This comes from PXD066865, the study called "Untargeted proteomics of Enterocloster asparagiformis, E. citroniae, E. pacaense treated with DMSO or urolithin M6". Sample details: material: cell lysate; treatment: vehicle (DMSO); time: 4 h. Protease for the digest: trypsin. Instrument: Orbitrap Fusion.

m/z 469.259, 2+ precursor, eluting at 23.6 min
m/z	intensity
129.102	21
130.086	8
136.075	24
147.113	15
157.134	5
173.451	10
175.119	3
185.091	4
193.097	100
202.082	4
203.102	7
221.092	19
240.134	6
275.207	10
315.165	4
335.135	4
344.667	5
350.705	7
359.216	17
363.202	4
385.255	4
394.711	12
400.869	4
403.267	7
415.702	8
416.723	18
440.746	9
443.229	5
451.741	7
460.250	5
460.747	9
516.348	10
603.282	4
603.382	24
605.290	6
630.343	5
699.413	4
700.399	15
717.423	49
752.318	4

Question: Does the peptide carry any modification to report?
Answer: No, there is none to report.

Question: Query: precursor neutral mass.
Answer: With 1.00728 as the proton mass, (m/z − 1.00728) × 2 = 936.503 Da.

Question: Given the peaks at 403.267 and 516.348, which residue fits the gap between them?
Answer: The peaks are 113.081 apart, matching leucine or isoleucine (L/I) with residue mass 113.084.

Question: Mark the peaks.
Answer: 147.113 [y1], 275.207 [y2], 403.267 [y3], 516.348 [y4], 603.382 [y5], 717.423 [y6], 359.216 [y6^2], 440.746 [y7^2], 221.092 [b2], 335.135 [b3], 129.102 [y1-H2O], 130.086 [y1-NH3], 385.255 [y3-H2O], 699.413 [y6-H2O], 700.399 [y6-NH3], 350.705 [y6-NH3^2], 193.097 [a2], 460.250 [prec-H2O^2], 460.747 [prec-NH3^2], 202.082 [int NS], 315.165 [int NSL], 136.075 [imm Y]

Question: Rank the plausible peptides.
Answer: GYNSLQKK
P(correct): 0.99
Competing matches: -

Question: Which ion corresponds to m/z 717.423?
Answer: You are looking at y6 at m/z 717.423, which corresponds to the last 6 residues (NSLQKK), charge 1+.

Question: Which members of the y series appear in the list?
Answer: y1, y2, y3, y4, y5, y6 and y7.

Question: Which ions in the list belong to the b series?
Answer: b2 and b3.